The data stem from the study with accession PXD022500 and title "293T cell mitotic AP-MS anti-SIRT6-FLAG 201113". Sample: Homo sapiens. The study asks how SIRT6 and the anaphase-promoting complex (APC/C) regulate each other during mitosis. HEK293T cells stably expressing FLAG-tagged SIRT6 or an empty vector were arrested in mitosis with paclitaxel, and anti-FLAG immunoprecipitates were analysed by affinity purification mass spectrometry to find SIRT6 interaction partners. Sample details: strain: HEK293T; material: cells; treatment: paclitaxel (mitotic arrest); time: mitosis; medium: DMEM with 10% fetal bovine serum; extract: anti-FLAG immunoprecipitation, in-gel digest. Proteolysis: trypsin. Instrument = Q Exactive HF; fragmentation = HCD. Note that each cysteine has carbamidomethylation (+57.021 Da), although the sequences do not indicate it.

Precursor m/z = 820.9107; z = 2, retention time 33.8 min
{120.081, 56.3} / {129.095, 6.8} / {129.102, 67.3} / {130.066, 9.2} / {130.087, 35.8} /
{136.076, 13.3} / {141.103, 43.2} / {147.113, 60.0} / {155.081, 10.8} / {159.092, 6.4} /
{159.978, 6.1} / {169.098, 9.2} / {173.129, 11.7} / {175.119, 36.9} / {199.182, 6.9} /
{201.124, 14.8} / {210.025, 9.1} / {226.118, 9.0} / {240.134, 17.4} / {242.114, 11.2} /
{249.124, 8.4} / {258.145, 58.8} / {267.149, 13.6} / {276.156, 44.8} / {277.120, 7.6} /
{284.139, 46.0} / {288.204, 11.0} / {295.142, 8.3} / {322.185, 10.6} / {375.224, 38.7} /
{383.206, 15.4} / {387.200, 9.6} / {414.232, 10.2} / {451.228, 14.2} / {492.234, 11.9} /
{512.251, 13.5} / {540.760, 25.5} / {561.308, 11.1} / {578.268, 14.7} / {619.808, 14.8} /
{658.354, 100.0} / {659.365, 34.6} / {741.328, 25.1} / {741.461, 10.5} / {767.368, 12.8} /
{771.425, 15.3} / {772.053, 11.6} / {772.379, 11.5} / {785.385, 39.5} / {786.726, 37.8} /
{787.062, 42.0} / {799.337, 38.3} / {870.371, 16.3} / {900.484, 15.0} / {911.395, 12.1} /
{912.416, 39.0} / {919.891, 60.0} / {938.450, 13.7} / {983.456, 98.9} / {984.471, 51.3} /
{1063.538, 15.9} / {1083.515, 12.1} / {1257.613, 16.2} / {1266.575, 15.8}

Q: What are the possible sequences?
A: APGSAGHYELPWVEK
Reliability: 0.99

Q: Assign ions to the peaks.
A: 129.102 is y1-18, 130.087 is y1-17, 136.076 is immonium Y, 141.103 is a2, 147.113 is y1, 155.081 is internal-PG, 159.092 is immonium W, 169.098 is b2, 226.118 is b3, 242.114 is internal-PGS, 258.145 is y2-18, 276.156 is y2, 284.139 is internal-PW, 295.142 is b4-18, 375.224 is y3, 383.206 is internal-PWV, 492.234 is b10^2, 512.251 is internal-PWVE, 540.760 is b11^2, 561.308 is y4, 578.268 is b7, 658.354 is y5, 741.328 is b8, 771.425 is y6, 785.385 is y14^2, 870.371 is b9, 900.484 is y7, 983.456 is b10, 1063.538 is y8, 1257.613 is y10, 1266.575 is b12

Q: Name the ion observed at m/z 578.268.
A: The peak at m/z 578.268 is b7: the first 7 residues (APGSAGH), charge 1+.

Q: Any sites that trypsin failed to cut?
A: Missed cleavages: none.

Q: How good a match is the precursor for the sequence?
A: Referenced to the computed m/z of 820.9070, the error is +4.5 ppm.